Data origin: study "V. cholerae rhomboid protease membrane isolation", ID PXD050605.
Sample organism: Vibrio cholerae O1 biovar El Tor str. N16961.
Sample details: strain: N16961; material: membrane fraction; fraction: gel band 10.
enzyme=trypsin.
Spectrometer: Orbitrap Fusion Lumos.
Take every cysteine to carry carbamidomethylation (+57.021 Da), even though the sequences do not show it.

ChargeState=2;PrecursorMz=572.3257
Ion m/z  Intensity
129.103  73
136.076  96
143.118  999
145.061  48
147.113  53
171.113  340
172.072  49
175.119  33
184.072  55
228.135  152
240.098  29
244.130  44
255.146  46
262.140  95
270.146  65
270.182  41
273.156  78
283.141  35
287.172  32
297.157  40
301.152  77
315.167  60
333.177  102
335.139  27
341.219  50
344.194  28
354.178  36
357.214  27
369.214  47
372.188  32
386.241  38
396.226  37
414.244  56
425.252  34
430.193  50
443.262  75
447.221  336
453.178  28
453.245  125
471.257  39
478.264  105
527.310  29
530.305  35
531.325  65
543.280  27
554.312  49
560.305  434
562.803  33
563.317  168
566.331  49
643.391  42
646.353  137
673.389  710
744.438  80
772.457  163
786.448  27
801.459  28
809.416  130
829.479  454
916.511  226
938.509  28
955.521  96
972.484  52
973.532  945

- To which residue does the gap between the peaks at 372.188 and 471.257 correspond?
  gap=99.069; residue=valine (V); residue mass=99.068

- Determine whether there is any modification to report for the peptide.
  No, none to report.

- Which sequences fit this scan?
  GLGSGVIINADK [0.90]

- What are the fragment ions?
  129.103  y(1)-H2O
143.118  a(2)
145.061  internal-GS
147.113  y(1)
171.113  b(2)
228.135  b(3)
244.130  y(2)-H2O
262.140  y(2)
270.182  internal-GVI
287.172  a(4)
297.157  b(4)-H2O
301.152  internal-GSGV
315.167  b(4)
333.177  y(3)
341.219  internal-IIN
344.194  a(5)
354.178  b(5)-H2O
357.214  internal-SGVI
372.188  b(5)
430.193  y(4)-NH3
443.262  a(6)
447.221  y(4)
453.245  b(6)-H2O
471.257  b(6)
478.264  y(10)-H2O(2+)
543.280  y(5)-NH3
560.305  y(5)
563.317  precursor-H2O(2+)
566.331  b(7)-H2O
673.389  y(6)
772.457  y(7)
829.479  y(8)
916.511  y(9)
955.521  y(10)-H2O
973.532  y(10)
Probable second peptide in the scan: GNYYDSVGLR/2 at m/z 572.28, with b(2) 172.072, y(1) 175.119, b(3) 335.139, y(5) 531.325, y(6) 646.353, y(7) 809.416, y(8) 972.484